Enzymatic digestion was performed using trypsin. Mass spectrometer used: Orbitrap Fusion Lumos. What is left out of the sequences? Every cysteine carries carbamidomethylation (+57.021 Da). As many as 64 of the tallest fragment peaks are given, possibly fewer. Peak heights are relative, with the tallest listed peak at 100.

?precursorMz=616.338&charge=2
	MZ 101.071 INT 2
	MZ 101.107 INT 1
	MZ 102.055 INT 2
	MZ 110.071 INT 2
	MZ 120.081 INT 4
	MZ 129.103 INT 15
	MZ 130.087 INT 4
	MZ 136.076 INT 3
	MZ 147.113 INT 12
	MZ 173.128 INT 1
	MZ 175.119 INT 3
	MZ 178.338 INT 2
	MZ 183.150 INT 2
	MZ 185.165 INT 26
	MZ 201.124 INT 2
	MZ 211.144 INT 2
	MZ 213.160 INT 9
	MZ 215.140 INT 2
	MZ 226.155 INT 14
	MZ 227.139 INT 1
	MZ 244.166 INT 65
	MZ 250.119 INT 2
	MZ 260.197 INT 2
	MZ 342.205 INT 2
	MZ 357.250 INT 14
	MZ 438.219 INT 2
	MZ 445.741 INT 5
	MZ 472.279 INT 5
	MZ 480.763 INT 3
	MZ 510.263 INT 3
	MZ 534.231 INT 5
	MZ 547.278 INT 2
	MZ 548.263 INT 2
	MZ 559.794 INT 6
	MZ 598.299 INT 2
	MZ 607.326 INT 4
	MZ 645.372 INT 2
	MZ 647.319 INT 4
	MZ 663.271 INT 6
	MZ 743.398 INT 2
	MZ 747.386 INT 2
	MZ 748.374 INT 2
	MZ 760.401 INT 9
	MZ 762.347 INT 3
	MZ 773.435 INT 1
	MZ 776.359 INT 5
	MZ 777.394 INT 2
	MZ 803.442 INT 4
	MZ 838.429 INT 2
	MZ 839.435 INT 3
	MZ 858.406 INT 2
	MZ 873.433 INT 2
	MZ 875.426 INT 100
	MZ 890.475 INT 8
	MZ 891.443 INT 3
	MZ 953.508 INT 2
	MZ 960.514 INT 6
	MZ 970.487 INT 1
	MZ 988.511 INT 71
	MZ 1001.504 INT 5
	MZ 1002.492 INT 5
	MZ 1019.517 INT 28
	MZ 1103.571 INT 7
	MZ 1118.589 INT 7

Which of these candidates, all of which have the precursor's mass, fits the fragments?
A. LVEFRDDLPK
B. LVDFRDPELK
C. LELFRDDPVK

A, which is LVEFRDDLPK.

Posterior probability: 99%
What each peak is: 101.107 Imm-K | 102.055 Imm-E | 120.081 Imm-F | 129.103 y1-H2O | 130.087 y1-NH3 | 147.113 y1 | 183.150 internal LP-CO | 185.165 a2 | 211.144 internal LP | 213.160 b2 | 226.155 y2-H2O | 227.139 y2-NH3 | 244.166 y2 | 342.205 b3 | 357.250 y3 | 438.219 b7++ | 445.741 y7++ | 472.279 y4 | 510.263 y8++ | 534.231 internal FRDD | 559.794 y9++ | 645.372 b5 | 760.401 b6 | 858.406 b7-NH3 | 875.426 b7 | 890.475 y7 | 960.514 a8 | 988.511 b8 | 1001.504 y8-H2O | 1002.492 y8-NH3 | 1019.517 y8 | 1118.589 y9